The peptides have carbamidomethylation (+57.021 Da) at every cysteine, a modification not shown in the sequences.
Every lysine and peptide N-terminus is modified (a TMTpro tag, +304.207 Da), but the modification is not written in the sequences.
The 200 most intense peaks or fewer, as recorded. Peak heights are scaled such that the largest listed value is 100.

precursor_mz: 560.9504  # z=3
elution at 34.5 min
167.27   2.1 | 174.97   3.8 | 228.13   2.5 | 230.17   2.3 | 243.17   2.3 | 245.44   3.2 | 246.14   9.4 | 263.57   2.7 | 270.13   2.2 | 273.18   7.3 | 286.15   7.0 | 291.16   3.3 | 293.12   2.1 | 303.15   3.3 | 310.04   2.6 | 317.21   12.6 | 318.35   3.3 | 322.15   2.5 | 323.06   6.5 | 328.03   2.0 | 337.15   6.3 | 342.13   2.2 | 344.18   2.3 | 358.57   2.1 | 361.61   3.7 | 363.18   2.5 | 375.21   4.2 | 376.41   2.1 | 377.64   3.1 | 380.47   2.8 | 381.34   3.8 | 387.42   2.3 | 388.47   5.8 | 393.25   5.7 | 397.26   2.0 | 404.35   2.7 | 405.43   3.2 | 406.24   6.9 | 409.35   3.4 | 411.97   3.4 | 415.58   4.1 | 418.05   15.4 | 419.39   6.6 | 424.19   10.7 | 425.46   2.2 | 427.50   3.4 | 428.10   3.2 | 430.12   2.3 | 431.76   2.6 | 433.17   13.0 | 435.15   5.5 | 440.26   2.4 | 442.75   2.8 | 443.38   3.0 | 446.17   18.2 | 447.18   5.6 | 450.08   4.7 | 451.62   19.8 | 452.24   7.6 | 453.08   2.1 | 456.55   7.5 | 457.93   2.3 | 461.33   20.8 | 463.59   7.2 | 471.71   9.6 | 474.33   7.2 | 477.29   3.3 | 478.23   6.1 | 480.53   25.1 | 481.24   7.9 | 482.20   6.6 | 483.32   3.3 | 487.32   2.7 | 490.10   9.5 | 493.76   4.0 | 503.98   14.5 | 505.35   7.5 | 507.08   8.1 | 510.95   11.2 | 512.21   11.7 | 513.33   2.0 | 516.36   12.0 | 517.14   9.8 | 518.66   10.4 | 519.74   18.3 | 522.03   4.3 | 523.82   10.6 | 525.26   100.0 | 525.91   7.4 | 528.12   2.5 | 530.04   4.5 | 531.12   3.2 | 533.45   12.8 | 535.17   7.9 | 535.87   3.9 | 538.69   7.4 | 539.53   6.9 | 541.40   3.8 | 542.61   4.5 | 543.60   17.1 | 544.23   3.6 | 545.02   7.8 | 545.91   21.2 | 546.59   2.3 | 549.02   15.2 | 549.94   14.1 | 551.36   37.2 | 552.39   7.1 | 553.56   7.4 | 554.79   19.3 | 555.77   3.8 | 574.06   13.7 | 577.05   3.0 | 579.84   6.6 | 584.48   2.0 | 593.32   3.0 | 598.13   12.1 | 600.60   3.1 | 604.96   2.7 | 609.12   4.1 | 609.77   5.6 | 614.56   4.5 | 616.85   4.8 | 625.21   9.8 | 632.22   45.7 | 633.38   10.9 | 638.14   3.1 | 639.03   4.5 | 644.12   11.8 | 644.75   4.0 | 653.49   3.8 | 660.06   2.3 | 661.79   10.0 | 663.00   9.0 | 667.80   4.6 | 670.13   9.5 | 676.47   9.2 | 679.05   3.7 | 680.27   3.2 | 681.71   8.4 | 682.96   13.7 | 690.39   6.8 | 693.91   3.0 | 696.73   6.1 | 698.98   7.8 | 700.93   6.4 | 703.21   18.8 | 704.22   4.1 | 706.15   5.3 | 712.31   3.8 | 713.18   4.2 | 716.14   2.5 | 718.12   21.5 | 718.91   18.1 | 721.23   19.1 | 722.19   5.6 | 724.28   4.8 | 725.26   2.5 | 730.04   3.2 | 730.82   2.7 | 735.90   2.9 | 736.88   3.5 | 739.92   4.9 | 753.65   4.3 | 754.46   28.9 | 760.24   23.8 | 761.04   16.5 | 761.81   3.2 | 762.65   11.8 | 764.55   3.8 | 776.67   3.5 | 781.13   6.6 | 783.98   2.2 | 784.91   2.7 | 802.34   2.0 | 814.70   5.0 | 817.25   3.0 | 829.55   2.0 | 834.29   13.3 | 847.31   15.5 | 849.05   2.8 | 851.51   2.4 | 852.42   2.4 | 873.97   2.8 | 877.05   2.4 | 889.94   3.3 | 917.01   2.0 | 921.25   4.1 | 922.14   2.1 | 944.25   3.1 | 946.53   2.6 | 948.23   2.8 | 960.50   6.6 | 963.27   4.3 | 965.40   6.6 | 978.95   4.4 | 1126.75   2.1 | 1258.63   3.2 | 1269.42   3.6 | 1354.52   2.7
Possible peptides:
1) AQ[Deamidated]SELSGAADEAAR (prob. 0.95)
Mods: deamidation on Q2; Monoisotopic mass: 1679.8287 Da; Share of listed intensity explained: 29%; Protein match: ATP synthase F(1) complex subunit delta, mitochondrial (Atp5f1d, Q9D3D9); Protein positions: 137-150; Precursor neutral mass: 1679.829 Da; Residues whose order the peaks leave open: A1-E4, A9-D10
Fragment matches:
- 174.97: y1
- 246.14: y2
- 317.21: y3
- 424.19: y9 2+
- 446.17: y4
- 447.18: y4 M+1
- 461.33: b6 2+
- 471.71: y10-H2O 2+
- 480.53: y10 2+ or b7-H2O 2+
- 516.36: b8-H2O 2+
- 525.26: b8 2+
- 632.22: y6
- 633.38: y6 M+1
- 682.96: b11 2+
- 703.21: y7
- 718.12: b12 2+
- 721.23: b4
- 722.19: b4 M+1
- 760.24: y8
- 834.29: b5
- 847.31: y9

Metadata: Sample: Mus musculus. Recorded for this sample: material: liver; mixed channels: liver from 8 mouse strains (129S1/SvImJ, A/J, C57BL/6J, CAST/EiJ, NOD/ShiLtJ, NZO/HlLtJ, PWK/PhJ, WSB/EiJ). Digestion: trypsin. Mass spectrometer: Orbitrap Eclipse. Fragmentation method: CID. Fragment masses are of low resolution, good to about 0.5 m/z.